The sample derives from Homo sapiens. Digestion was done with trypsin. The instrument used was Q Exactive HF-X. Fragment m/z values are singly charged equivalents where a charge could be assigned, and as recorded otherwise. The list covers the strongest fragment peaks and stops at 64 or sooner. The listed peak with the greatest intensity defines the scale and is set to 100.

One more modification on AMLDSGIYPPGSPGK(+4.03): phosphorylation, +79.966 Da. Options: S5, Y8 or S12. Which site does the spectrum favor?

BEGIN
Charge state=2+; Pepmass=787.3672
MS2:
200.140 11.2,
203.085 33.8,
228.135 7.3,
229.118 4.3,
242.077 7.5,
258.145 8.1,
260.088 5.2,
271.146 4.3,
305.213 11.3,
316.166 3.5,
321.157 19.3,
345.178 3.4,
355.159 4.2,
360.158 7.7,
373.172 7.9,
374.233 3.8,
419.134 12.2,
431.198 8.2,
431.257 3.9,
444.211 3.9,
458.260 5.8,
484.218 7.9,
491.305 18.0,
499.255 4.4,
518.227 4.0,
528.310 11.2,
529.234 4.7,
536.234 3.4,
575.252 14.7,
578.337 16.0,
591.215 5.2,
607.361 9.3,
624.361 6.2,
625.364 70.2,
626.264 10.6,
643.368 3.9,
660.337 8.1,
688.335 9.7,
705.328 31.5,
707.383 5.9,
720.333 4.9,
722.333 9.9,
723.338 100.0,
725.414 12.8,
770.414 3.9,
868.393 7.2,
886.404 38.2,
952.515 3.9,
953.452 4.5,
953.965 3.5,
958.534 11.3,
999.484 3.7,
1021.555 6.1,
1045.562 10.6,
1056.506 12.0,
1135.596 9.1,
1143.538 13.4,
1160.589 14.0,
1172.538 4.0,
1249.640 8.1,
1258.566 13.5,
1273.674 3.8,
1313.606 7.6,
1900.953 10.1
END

The answer is S12, corresponding to AMLDSGIYPPGS(+79.97)PGK(+4.03). Judged by y5 at 529.234 and y7 at 723.338, the fit is to S12 and not to Y8. Take b6 at 575.252, y7 at 723.338 and y8 at 886.404: this evidence fits S12 and not S5.

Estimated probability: 0.99
Identified fragments: 203.085 is b2, 229.118 is internal-LD, 242.077 is internal-DSG-H2O, 258.145 is internal-SGI, 260.088 is internal-DSG, 305.213 is y3, 316.166 is b3, 360.158 is internal-MLD, 373.172 is internal-LDSG, 374.233 is y4-H3PO4, 419.134 is internal-PPGS(+79.97), 431.198 is b4, 431.257 is y5-H3PO4, 518.227 is b5, 528.310 is y6-H3PO4, 529.234 is y5, 575.252 is b6, 625.364 is y7-H3PO4, 660.337 is a7, 688.335 is b7, 705.328 is y7-H2O, 723.338 is y7, 868.393 is y8-H2O, 886.404 is y8, 958.534 is y10-H3PO4, 999.484 is y9, 1045.562 is y11-H3PO4, 1056.506 is y10, 1143.538 is y11, 1160.589 is y12-H3PO4, 1258.566 is y12, 1273.674 is y13-H3PO4